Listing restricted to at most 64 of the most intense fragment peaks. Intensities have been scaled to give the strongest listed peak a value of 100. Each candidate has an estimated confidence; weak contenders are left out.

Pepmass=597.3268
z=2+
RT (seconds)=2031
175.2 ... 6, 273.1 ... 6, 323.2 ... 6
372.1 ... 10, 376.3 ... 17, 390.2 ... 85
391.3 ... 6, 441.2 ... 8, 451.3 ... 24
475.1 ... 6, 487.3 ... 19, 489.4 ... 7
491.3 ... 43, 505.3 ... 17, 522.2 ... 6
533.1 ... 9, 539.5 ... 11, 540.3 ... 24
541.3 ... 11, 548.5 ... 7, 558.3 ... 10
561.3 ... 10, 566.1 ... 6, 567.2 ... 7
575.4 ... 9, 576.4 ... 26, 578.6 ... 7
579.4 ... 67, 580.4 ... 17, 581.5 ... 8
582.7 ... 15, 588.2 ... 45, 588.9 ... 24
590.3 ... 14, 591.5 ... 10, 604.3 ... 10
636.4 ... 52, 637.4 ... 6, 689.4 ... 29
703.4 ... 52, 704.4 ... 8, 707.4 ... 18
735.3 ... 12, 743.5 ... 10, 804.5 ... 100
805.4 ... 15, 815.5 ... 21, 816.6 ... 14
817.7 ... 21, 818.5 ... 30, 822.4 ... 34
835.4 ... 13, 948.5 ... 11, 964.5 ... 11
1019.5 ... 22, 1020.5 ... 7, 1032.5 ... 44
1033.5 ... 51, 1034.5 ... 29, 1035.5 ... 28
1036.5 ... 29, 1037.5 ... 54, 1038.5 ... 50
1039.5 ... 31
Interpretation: (+304.21)-ADSEQLAR, good, 90% or (+304.21)-AEAIDSQR, speculative, 5%
More than one sequence is compatible with the scan.
Molecular formula: C43[13C]7H85N13[15N]2O18
Monoisotopic mass: 1192.6373 Da
Precursor mass error: +1.5 ppm
Matched intensity: 23%
Backbone bonds with an ion: 6 of 7
Neutral mass: 1192.639 Da
What each peak is under the best match: y1 175.2, b1 376.3, y4 487.3, b2 491.3, parent-18^2+ 588.2, b4-18 689.4, y6 703.4, y6 iso1 704.4, b4 707.4, y7 818.5, b5 835.4, b6 948.5, b7 1019.5, b7 iso1 1020.5

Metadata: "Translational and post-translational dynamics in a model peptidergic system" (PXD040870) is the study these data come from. Species sampled: Rattus norvegicus. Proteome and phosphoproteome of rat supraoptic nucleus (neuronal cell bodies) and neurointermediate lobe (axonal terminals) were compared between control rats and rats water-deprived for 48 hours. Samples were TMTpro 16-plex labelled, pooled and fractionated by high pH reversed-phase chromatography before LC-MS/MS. The sample: strain: Sprague Dawley; material: supraoptic nucleus (neuronal cell bodies); group: treatments mixed within TMT plex: control and 48 h water deprivation; fraction: 12. Proteolysis was carried out with trypsin. Acquisition details: instrument Orbitrap Fusion Lumos, fragmentation CID. Low-resolution MS/MS; allow 0.5 m/z on fragment masses.